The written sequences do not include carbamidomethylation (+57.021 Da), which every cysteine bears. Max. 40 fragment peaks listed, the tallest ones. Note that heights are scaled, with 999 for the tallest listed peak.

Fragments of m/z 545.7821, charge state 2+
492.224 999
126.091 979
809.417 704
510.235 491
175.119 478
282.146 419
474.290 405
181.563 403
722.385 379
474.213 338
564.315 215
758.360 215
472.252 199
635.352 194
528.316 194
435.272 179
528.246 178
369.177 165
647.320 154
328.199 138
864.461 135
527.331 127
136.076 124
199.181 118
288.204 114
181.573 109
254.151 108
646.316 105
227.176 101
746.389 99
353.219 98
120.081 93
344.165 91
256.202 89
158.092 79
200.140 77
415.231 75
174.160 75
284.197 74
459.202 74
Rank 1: (-17.03)-QK(+42.01)SSAEFLR
Certainty: very high
Modified residues: cyclisation to pyroglutamate on the N-terminus and acetylation on K2; Precursor error: +3.8 ppm; Explained intensity: 44%; Bond coverage: 7 of 8; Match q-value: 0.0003; From protein: Uncharacterized protein YLR257W (YLR257W, Q06146); Measured neutral mass: 1089.550 Da
Peak assignments:
imm. F 120.08
imm. K(ac)-NH3 126.09
y1-NH3 158.09
y1 175.12
a2 254.15
b2 282.15
y2 288.20
b3 369.18
y3 435.27
y4 564.32
y5 635.35
y6 722.39
y7 809.42

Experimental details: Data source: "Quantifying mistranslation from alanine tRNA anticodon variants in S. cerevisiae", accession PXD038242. Origin (species): Saccharomyces cerevisiae. Sample conditions: material: cells; medium: medium lacking leucine and uracil. Enzyme used for proteolysis: trypsin. The measurements used Orbitrap Eclipse as the mass spectrometer and HCD for fragmentation.